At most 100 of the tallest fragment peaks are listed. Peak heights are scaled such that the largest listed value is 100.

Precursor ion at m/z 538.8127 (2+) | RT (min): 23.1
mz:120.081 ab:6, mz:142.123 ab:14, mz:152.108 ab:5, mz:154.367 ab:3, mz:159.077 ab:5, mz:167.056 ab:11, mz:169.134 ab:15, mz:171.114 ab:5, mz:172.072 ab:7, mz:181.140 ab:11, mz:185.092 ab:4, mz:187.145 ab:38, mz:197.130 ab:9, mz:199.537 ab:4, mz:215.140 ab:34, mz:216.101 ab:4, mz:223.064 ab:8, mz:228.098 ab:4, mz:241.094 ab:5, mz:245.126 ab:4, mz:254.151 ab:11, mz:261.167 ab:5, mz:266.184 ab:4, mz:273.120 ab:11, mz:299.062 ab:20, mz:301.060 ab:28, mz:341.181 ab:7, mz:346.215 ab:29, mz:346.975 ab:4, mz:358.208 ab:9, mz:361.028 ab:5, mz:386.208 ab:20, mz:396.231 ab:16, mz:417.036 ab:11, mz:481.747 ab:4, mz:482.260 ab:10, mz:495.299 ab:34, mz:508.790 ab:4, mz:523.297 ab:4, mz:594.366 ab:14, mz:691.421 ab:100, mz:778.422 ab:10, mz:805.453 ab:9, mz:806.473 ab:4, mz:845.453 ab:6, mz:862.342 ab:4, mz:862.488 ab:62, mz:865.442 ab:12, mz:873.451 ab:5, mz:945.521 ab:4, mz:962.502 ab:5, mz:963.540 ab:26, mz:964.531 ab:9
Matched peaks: 159.077 = int. TG, 172.072 = int. GN, 181.140 = y1, 187.145 = a2, 197.130 = b2-18, 215.140 = b2, 254.151 = b3-18, 273.120 = int. TGN, 346.215 = y6^2+, 358.208 = a4, 386.208 = b4, 396.231 = y3, 495.299 = y4, 594.366 = y5, 691.421 = y6, 845.453 = y8-17, 862.488 = y8, 945.521 = y9-18, 963.540 = y9
First choice: ITGNPVVTNR(+6)
Probability correct: 99%
Mods: a heavy SILAC label on R10; Molecular formula: C39[13C]6H79N15O15; Theoretical neutral mass: 1075.6081 Da; Precursor mass error: +2.5 ppm; Explained intensity: 63%; Bond coverage: 7 of 9; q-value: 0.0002; Measured neutral mass: 1075.611 Da; Order taken from the database: G3-N4, T8-N9

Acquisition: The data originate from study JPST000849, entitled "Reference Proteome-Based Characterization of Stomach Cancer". Sample origin: Homo sapiens. Sample conditions: strain: MKN-74; material: cells; health: stomach cancer; fraction: fraction 7. The proteins underwent trypsin digestion. Mass spectrometer: Q Exactive. Fragmentation method: HCD.